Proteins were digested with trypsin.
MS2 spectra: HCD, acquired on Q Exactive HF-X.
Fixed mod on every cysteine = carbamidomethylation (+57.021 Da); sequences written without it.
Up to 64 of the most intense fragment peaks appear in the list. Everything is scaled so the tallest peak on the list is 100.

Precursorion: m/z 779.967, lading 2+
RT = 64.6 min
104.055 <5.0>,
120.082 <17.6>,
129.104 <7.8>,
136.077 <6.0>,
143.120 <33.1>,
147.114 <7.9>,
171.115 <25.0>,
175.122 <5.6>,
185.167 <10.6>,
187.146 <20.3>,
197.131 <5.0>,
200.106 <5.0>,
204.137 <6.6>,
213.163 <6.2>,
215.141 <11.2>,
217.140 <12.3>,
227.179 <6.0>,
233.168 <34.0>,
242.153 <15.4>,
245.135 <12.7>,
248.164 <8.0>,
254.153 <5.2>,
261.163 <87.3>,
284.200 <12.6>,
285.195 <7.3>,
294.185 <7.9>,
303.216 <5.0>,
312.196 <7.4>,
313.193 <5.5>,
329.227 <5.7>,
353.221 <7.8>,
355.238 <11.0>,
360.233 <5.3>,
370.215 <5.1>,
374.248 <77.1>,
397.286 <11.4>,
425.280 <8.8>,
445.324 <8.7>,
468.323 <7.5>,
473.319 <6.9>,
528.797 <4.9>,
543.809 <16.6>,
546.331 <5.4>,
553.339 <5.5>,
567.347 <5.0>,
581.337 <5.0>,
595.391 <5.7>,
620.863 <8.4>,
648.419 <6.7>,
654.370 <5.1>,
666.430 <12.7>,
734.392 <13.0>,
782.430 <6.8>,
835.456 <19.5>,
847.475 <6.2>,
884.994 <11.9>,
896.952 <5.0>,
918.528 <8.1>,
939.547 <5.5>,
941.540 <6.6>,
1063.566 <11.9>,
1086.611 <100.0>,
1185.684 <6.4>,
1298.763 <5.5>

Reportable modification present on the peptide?
No modifications to list.

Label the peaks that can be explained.
mz,ion
104.055,M immonium
120.082,F immonium
129.104,y1-H2O
143.120,LG-CO internal
147.114,y1
171.115,LG internal
185.167,LV-CO internal
197.131,VP internal
204.137,y2
213.163,LV internal
217.140,ML-CO internal
227.179,IL internal
233.168,a2
242.153,LQ internal
245.135,ML internal
261.163,b2
313.193,AALG internal
353.221,PAAL internal
374.248,b3
445.324,a4
473.319,b4
543.809,y11++
546.331,y5
734.392,y7
847.475,y8
918.528,y9
1086.611,y11
1185.684,y12
1298.763,y13

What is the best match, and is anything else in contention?
#1 FILVPAALGMLQTGK (prob. 99%)

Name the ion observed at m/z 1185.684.
The signal at m/z 1185.684 corresponds to y12, namely the last 12 residues (VPAALGMLQTGK), charge 1+.

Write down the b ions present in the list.
b2, b3 and b4.